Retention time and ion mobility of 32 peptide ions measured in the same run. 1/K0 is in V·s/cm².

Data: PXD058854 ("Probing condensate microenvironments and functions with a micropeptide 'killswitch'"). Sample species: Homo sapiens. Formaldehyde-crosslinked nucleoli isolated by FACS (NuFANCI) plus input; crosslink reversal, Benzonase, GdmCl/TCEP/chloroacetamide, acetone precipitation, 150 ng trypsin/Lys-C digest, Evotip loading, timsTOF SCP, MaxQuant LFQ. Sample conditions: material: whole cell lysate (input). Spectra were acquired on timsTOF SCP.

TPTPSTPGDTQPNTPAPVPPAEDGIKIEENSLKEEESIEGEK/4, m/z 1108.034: 40.2 min, 1/K0 1.078
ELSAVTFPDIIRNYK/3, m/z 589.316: 46.3 min, 1/K0 0.896
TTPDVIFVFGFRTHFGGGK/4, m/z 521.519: 50.5 min, 1/K0 0.759
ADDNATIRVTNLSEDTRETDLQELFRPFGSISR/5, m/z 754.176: 51.5 min, 1/K0 0.962
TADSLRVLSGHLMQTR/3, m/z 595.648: 34.3 min, 1/K0 0.868
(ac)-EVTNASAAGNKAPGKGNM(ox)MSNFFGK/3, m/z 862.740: 30.4 min, 1/K0 1.068
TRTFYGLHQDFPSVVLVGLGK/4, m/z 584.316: 48.5 min, 1/K0 0.877
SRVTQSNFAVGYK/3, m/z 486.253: 21.2 min, 1/K0 0.732
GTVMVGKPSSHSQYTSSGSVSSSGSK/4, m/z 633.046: 15.5 min, 1/K0 0.904
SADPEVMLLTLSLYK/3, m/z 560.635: 60.3 min, 1/K0 0.874
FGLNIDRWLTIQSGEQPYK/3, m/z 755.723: 51.5 min, 1/K0 0.901
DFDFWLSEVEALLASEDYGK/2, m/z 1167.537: 64.5 min, 1/K0 1.279
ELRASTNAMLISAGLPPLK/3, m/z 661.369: 45.6 min, 1/K0 0.953
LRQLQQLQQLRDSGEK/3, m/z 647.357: 26.2 min, 1/K0 0.879
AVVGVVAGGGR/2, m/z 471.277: 19.5 min, 1/K0 0.814
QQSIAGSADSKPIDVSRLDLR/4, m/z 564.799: 33.7 min, 1/K0 0.882
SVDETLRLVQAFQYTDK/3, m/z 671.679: 46.6 min, 1/K0 0.898
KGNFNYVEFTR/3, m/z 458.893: 29.4 min, 1/K0 0.741
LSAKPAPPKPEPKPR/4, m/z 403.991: 12.2 min, 1/K0 0.787
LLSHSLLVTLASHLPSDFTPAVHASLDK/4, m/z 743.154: 55.7 min, 1/K0 0.996
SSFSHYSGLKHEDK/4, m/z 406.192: 12.9 min, 1/K0 0.719
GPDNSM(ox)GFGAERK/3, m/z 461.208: 16.7 min, 1/K0 0.751
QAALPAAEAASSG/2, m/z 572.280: 22.0 min, 1/K0 0.872
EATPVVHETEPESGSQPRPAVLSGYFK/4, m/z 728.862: 35.4 min, 1/K0 0.965
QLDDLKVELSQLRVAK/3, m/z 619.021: 40.8 min, 1/K0 0.899
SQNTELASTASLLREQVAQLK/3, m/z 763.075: 46.8 min, 1/K0 1.041
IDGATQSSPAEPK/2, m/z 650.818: 13.1 min, 1/K0 0.948
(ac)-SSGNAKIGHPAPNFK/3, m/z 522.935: 19.0 min, 1/K0 0.850
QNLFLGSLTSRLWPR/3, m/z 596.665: 53.9 min, 1/K0 0.887
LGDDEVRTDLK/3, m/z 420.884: 19.4 min, 1/K0 0.721
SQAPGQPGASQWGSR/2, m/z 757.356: 17.7 min, 1/K0 0.999
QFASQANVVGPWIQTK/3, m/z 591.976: 40.9 min, 1/K0 0.896